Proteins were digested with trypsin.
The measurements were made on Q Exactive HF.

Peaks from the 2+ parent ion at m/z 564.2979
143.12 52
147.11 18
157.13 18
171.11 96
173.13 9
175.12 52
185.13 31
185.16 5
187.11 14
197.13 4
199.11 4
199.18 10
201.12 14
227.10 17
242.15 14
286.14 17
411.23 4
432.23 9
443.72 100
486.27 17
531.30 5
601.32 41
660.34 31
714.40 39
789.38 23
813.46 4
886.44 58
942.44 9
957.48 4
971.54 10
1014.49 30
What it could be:
1) IGAPEEVAWR [99%]
Modifications: none
Chemical formula: C51H78N14O15
Monoisotopic mass: 1126.5771 Da
Precursor error: +3.7 ppm
Explained intensity: 65%
Order not shown by the fragments: A8-W9
Assigned peaks:
143.12  a2
171.11  b2
175.12  y1
199.11  PE-CO internal
227.10  PE internal
242.15  b3
432.23  y3
443.72  y7++
531.30  y4
660.34  y5
789.38  y6
886.44  y7
957.48  y8
1014.49  y9
Another precursor seems to contribute: GVSAVIHFAAR, charge 2, m/z 564.32; its peaks: y5 601.32, y6 714.40, y7 813.46, y9 971.54